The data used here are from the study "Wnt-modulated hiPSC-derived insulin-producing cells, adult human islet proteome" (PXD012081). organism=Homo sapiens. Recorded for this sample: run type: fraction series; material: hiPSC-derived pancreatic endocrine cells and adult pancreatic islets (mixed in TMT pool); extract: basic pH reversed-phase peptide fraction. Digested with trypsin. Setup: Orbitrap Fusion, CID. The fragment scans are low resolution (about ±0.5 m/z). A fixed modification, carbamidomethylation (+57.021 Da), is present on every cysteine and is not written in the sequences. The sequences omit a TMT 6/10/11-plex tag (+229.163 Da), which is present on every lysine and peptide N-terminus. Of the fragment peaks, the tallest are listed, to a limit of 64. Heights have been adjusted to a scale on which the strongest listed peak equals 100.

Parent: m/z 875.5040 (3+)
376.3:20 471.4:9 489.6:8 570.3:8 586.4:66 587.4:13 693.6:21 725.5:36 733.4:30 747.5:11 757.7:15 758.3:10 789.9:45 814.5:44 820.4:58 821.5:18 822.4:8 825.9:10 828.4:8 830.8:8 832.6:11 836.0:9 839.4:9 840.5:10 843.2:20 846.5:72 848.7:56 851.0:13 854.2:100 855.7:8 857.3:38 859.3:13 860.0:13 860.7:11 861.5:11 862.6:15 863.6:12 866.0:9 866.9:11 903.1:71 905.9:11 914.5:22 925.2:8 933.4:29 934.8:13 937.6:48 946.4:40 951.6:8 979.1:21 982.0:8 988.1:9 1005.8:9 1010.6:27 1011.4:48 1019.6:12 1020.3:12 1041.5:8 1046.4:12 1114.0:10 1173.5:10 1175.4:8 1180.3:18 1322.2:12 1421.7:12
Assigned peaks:
- y1 +K, 376.3
- y3 +PL, 586.4
- y4 +F, 733.4
- y5 +S, 820.4
- y13(2+), 855.7
- y16(2+) +QLS, 1019.6
- b3 +KQL, 828.4
- b9(2+), 725.5
- b10(2+) +E, 789.9
- b11(2+) +L, 846.5
- b12(2+) +I, 903.1
- b13(2+) +S, 946.4
- b14(2+) +F, 1020.3
- y2-H2O, 471.4
- b13-H2O(2+), 937.6
- y5 isotope, 821.5
Candidate: KQLSAM[Oxidation]NSDELISFPLK (99%)
Elemental formula: C109[13C]12H201N24[15N]3O34S | Calculated mass: 2623.4864 Da | Explained intensity: 40% | Protein match: ATPase MORC2 (MORC2, Q9Y6X9) | Organism: Homo sapiens